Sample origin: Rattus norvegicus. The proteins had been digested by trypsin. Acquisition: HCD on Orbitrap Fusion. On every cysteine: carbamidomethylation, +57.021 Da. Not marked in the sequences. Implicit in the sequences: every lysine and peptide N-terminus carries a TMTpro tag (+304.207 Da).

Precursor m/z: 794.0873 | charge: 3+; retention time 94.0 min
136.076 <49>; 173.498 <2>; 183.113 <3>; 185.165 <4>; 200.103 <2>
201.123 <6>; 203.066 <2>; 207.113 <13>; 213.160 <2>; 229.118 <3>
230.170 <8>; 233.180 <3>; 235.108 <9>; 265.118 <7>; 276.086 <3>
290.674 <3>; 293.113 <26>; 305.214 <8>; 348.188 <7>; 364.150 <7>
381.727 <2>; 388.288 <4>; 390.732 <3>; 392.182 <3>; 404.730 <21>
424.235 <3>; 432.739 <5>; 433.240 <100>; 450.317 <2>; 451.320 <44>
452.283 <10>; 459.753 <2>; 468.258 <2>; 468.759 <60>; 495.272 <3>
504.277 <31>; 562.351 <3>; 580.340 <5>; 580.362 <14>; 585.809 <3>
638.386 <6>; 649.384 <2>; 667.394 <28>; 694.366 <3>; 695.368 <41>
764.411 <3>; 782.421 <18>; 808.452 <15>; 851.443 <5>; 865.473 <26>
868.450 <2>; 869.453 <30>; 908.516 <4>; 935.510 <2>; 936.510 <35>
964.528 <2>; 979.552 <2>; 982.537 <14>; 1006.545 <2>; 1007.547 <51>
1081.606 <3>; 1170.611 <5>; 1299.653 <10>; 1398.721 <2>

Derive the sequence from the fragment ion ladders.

The precursor, m/z 794.0873 with charge state 3+, has neutral mass 2379.240 Da.

Beginning at water plus a proton (19.018), read the y ions from the C-terminus:
y1 451.320: +432.302 = K(+304.21)
y2 580.362: +129.042 = E
y3 667.394: +87.032 = S
y4 782.421: +115.027 = D
y5 869.453: +87.032 = S
y6 982.537: +113.084 = L/I
y7 1081.606: +99.069 = V
Delta (MH+ - last y): 1298.64 = a gap of unknown composition

Reading the b ions from the N-terminus, with a proton (1.007) as the start:
b1 452.283: +451.276 = F with the terminal +304.21
b2 580.340: +128.057 = Q
b3 695.368: +115.028 = D
b4 808.452: +113.084 = L/I
b5 865.473: +57.021 = G
b6 936.510: +71.037 = A
b7 1007.547: +71.037 = A
b8 1170.611: +163.064 = Y
b9 1299.653: +129.042 = E
b10 1398.721: +99.068 = V

The matched sequence, FQDLGAAYEVLSDSEK, has a theoretical mass of 2379.246 Da. The masses do not tell L from I, so that choice is not read from the ladders.

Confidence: confident
Peak assignments: b7 = 1007.547 | immonium Y = 136.076 | y1 = 451.320 | b3 = 695.368 | b6 = 936.510 | y5 = 869.453 | y3 = 667.394 | b5 = 865.473 | YE internal = 293.113 | y4 = 782.421 | b4 = 808.452 | y2 = 580.362 | y6 = 982.537 | AY-CO internal = 207.113 | b9 = 1299.653 | b1 = 452.283 | AY internal = 235.108 | whole tag = 305.214 | AYE internal = 364.150 | YE-CO internal = 265.118 | LS internal = 201.123 | b2 = 580.340 | y5-H2O = 851.443 | b8 = 1170.611 | a6 = 908.516 | VL-CO internal = 185.165 | YEV internal = 392.182 | y2-H2O = 562.351 | y7 = 1081.606 | DL internal = 229.118 | LS-H2O internal = 183.113 | y4-H2O = 764.411 | SD internal = 203.066 | y6-H2O = 964.528 | VL internal = 213.160 | a7 = 979.552 | y3-H2O = 649.384 | b10 = 1398.721 | GAA internal = 200.103